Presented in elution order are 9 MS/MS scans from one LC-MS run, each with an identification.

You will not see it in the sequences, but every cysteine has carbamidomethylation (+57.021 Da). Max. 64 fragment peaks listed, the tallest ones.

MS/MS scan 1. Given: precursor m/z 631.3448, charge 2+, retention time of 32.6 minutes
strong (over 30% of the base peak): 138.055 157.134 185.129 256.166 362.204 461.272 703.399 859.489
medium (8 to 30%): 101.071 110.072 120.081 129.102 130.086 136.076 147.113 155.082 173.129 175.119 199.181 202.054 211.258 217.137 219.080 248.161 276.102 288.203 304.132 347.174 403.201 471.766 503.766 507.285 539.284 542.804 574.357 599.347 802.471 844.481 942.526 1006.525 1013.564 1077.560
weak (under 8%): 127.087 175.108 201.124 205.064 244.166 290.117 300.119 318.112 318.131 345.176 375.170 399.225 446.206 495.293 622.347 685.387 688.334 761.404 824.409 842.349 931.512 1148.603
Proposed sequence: LAAM[Oxidation]GVEIVNTK, probability 0.99
PTMs: oxidation on M4; Elemental formula: C54H96N14O18S; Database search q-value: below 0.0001; Measured neutral mass: 1260.675 Da
Peak annotations: y_1 (147.113), y_2 (248.161), y_3 (362.204), y_4 (461.272), y_5 (574.357), y_6 (703.399), y_7 (802.471), y_8 (859.489), y_9 (1006.525), y_9^2 (503.766), y_10 (1077.560), y_10^2 (539.284), y_11 (1148.603), b_2 (185.129), b_3 (256.166), b_4 (403.201), b_7 (688.334), y_1-18 (129.102), y_1-17 (130.086), y_3-17 (345.176), y_6-18 (685.387), y_9-64 (942.526), y_9-64^2 (471.766), y_10-64 (1013.564), y_10-64^2 (507.285), b_6-64 (495.293), a_2 (157.134), p-64^2 (599.347), internal-M[Oxidation]G (205.064), internal-AM[Oxidation] (219.080), internal-AM[Oxidation]G (276.102), internal-AAM[Oxidation] (290.117), internal-M[Oxidation]GV (304.132), internal-AM[Oxidation]GV (375.170), internal-GVEI (399.225)

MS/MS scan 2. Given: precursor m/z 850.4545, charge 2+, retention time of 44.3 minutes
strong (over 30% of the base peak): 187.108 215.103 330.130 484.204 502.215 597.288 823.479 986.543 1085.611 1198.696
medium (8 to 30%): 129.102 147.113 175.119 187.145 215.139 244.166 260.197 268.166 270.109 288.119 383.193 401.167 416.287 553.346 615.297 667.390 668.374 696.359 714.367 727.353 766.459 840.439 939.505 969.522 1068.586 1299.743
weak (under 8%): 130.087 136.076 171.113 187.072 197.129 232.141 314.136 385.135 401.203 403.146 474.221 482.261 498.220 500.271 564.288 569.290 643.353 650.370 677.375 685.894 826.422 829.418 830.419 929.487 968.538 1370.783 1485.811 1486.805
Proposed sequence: DVDATIVYGVNHGVLK, probability 0.99
PTMs: none; Elemental formula: C76H122N20O24; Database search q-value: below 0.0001; Measured neutral mass: 1698.894 Da
Peak annotations: y_1 (147.113), y_2 (260.197), y_4 (416.287), y_5 (553.346), y_6 (667.390), y_7 (766.459), y_8 (823.479), y_9 (986.543), y_10 (1085.611), y_11 (1198.696), y_12 (1299.743), y_12^2 (650.370), y_13 (1370.783), y_13^2 (685.894), y_14 (1485.811), b_2 (215.103), b_3 (330.130), b_4 (401.167), b_5 (502.215), b_6 (615.297), b_7 (714.367), y_1-18 (129.102), y_1-17 (130.087), y_9-17 (969.522), y_10-17 (1068.586), y_13-17^2 (677.375), b_5-18 (484.204), b_6-18 (597.288), b_7-18 (696.359), a_2 (187.108), a_5 (474.221), internal-DA (187.072), internal-TI-28 (187.145), internal-TI-18 (197.129), internal-TI (215.139), internal-DAT-18 (270.109), internal-DAT (288.119), internal-DATI (401.203), Y immonium (136.076), y_14 13C (1486.805)

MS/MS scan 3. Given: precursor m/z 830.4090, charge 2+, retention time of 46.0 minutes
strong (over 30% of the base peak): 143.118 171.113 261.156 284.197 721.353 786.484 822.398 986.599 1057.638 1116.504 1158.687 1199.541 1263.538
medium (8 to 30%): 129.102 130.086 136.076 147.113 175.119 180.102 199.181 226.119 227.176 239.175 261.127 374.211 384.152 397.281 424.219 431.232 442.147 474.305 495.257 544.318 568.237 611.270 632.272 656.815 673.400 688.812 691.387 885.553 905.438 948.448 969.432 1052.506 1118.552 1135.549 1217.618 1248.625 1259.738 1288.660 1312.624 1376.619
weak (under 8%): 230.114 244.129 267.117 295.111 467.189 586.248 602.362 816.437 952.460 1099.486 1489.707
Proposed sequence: AVIIM[Oxidation]FM[Oxidation]TPEAYNK, probability 0.99
PTMs: oxidation on M5 and oxidation on M7; Elemental formula: C75H118N16O22S2; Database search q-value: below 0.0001; Measured neutral mass: 1658.803 Da
Peak annotations: y_1 (147.113), y_2 (261.156), y_3 (424.219), y_4 (495.257), y_6 (721.353), y_7 (822.398), y_8 (969.432), y_9 (1116.504), y_10 (1263.538), y_10^2 (632.272), y_11 (1376.619), y_11^2 (688.812), y_12 (1489.707), b_2 (171.113), b_3 (284.197), b_4 (397.281), b_5 (544.318), b_6 (691.387), y_1-18 (129.102), y_1-17 (130.086), y_2-17 (244.129), y_8-64 (905.438), y_9-64 (1052.506), y_9-17 (1099.486), y_10-64 (1199.541), y_11-64 (1312.624), y_11-64^2 (656.815), a_2 (143.118), internal-II-28 (199.181), internal-II (227.176), internal-IM[Oxidation] (261.127), internal-M[Oxidation]F-28 (267.117), internal-M[Oxidation]F (295.111), internal-IIM[Oxidation] (374.211), internal-M[Oxidation]FM[Oxidation] (442.147), Y immonium (136.076)

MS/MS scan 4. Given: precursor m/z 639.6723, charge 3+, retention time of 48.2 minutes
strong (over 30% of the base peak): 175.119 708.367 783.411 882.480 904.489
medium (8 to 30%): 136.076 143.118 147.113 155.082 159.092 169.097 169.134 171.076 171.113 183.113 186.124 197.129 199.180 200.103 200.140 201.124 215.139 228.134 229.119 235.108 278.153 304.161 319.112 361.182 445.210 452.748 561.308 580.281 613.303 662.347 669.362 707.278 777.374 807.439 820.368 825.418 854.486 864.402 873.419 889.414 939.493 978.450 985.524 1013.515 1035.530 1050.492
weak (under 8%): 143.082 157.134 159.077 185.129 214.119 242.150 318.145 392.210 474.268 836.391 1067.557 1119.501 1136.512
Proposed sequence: ARGNVDLGVMPVSAFVER, probability 0.90
PTMs: none; Elemental formula: C83H137N25O25S; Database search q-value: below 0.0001; Measured neutral mass: 1915.995 Da
Peak annotations: y_1 (175.119), y_2 (304.161), y_6 (708.367), y_7 (807.439), y_8 (904.489), y_8^2 (452.748), y_9 (1035.530), b_6 (613.303), b_8 (783.411), b_8^2 (392.210), b_9 (882.480), b_10 (1013.515), a_9 (854.486), a_10 (985.524)

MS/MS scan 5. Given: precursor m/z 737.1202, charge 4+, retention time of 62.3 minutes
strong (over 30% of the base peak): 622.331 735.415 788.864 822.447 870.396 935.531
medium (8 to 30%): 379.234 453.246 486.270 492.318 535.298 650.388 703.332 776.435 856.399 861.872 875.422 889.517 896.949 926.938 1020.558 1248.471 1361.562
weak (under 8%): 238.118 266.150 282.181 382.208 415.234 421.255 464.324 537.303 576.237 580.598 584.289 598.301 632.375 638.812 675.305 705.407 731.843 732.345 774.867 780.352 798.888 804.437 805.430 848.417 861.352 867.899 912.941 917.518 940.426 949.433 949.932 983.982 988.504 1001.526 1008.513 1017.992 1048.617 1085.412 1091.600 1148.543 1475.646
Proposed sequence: GTPPALLPECFHNEGNYIISLSNFVR, probability 0.90
PTMs: only the fixed ones; Elemental formula: C133H201N35O39S; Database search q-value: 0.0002; Measured neutral mass: 2944.452 Da
Peak annotations: y_3 (421.255), y_4 (535.298), y_5 (622.331), y_6 (735.415), y_7 (822.447), y_8 (935.531), y_9 (1048.617), y_19^2 (1148.543), b_6 (537.303), b_7 (650.388), b_16^2 (867.899), b_17^2 (949.433), y_7-18 (804.437), y_8-18 (917.518), b_3-18 (238.118), b_7-18 (632.375), b_17-18^2 (940.426), internal-PPA (266.150), internal-PAL (282.181), internal-PPAL (379.234), internal-PPALL (492.318), b_17^2 13C (949.932)

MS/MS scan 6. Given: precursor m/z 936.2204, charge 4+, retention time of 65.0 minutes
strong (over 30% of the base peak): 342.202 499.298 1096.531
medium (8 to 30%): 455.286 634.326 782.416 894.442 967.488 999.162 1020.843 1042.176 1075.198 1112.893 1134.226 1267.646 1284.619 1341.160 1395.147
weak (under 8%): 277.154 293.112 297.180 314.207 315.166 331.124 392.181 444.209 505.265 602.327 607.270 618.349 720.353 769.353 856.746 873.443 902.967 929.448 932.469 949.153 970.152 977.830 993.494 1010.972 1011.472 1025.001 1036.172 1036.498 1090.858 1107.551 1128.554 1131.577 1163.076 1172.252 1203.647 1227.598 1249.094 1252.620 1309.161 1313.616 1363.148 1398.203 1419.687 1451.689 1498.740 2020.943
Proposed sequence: DLILYESNIINEYIDERFPHPQLM[Oxidation]PADPVQR, probability 0.99
PTMs: oxidation on M24; Elemental formula: C168H257N43O52S; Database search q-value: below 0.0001; Measured neutral mass: 3740.852 Da
Peak annotations: y_4 (499.298), y_7 (782.416), y_8 (929.448), y_11 (1267.646), y_11^2 (634.326), y_15^2 (902.967), y_16^2 (967.488), y_17^2 (1025.001), y_19^2 (1163.076), y_20^2 (1227.598), y_21^2 (1284.619), y_21^3 (856.746), y_22^2 (1341.160), y_22^3 (894.442), y_24^3 (970.152), y_25^3 (999.162), y_26^3 (1042.176), y_27^3 (1096.531), y_28^3 (1134.226), b_3 (342.202), b_4 (455.286), b_5 (618.349), y_11-64 (1203.647), y_11-64^2 (602.327), y_21-64^2 (1252.620), y_22-64^2 (1309.161), b_23-18^2 (1398.203), a_3 (314.207), internal-LY (277.154), internal-YE (293.112), internal-SNI (315.166), internal-ESN (331.124), internal-YID (392.181), internal-ESNI (444.209), internal-PHPQLM[Oxidation] (720.353)

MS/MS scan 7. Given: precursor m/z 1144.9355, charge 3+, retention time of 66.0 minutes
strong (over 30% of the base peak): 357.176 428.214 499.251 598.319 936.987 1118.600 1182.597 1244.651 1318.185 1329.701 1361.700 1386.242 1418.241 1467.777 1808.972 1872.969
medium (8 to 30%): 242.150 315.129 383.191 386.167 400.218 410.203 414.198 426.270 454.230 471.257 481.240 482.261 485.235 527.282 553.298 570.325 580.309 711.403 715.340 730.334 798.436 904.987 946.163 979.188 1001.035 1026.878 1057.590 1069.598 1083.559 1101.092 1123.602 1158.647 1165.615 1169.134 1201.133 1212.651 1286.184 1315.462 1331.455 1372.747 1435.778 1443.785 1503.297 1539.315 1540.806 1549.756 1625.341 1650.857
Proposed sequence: ALGDAAVLSFSAESIKPLITEHPELIFNFM[Oxidation]R, probability 0.99
PTMs: oxidation on M30; Elemental formula: C157H246N38O46S; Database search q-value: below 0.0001; Measured neutral mass: 3431.785 Da
Peak annotations: y_5 (730.334), y_9 (1182.597), y_12 (1549.756), y_15 (1872.969), y_15^2 (936.987), y_16^2 (1001.035), y_18^2 (1101.092), y_19^2 (1165.615), y_20^2 (1201.133), y_21^2 (1244.651), y_22^2 (1318.185), y_23^2 (1361.700), y_24^2 (1418.241), y_25^2 (1467.777), y_26^2 (1503.297), y_29^3 (1083.559), b_3 (242.150), b_4 (357.176), b_5 (428.214), b_6 (499.251), b_7 (598.319), b_8 (711.403), b_9 (798.436), y_9-64 (1118.600), y_15-64 (1808.972), y_15-64^2 (904.987), y_20-64^2 (1169.134), y_21-64^2 (1212.651), y_22-64^2 (1286.184), y_23-64^2 (1329.701), y_24-64^2 (1386.242), y_25-64^2 (1435.778), b_5-18 (410.203), b_6-18 (481.240), b_7-18 (580.309), a_5 (400.218), a_6 (471.257), a_7 (570.325), p-64^3 (1123.602), internal-GDAA (315.129), internal-SIKP (426.270)

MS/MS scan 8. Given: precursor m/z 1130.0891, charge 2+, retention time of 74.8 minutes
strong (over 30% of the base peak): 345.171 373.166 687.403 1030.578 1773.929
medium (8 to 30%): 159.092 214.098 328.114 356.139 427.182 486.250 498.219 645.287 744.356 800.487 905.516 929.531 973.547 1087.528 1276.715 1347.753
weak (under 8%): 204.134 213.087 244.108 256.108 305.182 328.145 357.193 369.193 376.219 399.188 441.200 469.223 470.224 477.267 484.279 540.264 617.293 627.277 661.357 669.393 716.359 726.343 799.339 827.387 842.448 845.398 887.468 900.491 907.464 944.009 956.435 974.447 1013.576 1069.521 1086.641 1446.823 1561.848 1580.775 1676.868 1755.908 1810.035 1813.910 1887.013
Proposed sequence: WWIPDDVAFVTEIPLTATGK, probability 0.99
PTMs: none; Elemental formula: C108H159N23O30; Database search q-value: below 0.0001; Measured neutral mass: 2258.164 Da
Peak annotations: y_2 (204.134), y_3 (305.182), y_4 (376.219), y_5 (477.267), y_7 (687.403), y_8 (800.487), y_9 (929.531), y_10 (1030.578), y_12 (1276.715), y_13 (1347.753), y_14 (1446.823), y_15 (1561.848), y_16 (1676.868), y_17 (1773.929), y_17^2 (887.468), y_18 (1887.013), y_18^2 (944.009), b_2 (373.166), b_3 (486.250), y_7-18 (669.393), y_17-18 (1755.908), a_2 (345.171), internal-PD (213.087), internal-PDD (328.114), internal-PDDV (427.182), internal-IPDD (441.200), internal-PLTAT (484.279), internal-PDDVA (498.219), internal-PDDVAF (645.287), W immonium (159.092)

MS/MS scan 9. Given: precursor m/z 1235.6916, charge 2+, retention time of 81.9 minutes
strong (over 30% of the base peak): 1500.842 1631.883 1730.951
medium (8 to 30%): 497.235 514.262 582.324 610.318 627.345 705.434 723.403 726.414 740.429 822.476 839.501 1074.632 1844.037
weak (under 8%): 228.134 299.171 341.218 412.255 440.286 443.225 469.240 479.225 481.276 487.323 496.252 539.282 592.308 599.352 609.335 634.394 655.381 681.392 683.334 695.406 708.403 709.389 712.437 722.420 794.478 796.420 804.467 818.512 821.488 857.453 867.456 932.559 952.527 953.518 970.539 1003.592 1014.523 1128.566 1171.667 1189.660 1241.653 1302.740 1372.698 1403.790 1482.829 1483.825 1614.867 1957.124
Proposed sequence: LAGSANLLVMPTLDAANIAFNLLK, probability 0.98
PTMs: none; Elemental formula: C112H188N28O32S; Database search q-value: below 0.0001; Measured neutral mass: 2469.369 Da
Peak annotations: y_4 (487.323), y_5 (634.394), y_6 (705.434), y_7 (818.512), y_8 (932.559), y_9 (1003.592), y_10 (1074.632), y_11 (1189.660), y_12 (1302.740), y_13 (1403.790), y_14 (1500.842), y_15 (1631.883), y_16 (1730.951), y_17 (1844.037), y_18 (1957.124), b_6 (514.262), b_7 (627.345), b_8 (740.429), b_9 (839.501), b_10 (970.539), y_14-18 (1482.829), y_14-17 (1483.825), y_15-17 (1614.867), b_6-18 (496.252), b_6-17 (497.235), b_7-18 (609.335), b_7-17 (610.318), b_8-18 (722.420), b_8-17 (723.403), b_9-18 (821.488), b_9-17 (822.476), b_10-18 (952.527), b_10-17 (953.518), a_7 (599.352), a_8 (712.437), internal-NL (228.134), internal-ANL (299.171), internal-NLL (341.218), internal-ANLL (412.255), internal-NLLV (440.286)

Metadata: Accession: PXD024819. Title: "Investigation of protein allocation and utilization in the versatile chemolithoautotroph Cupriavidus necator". Biological source: Cupriavidus necator H16. Sample details: strain: H16 (DSM 428); genome: GCA_000009285.2; material: whole cells; setting: chemostat steady state; medium: minimal medium, ammonium limitation (fructose carbon source); dilution rate: 0.25 per hour. The peptides come from proteins digested with trypsin. Instrument = Q Exactive HF; fragmentation = HCD.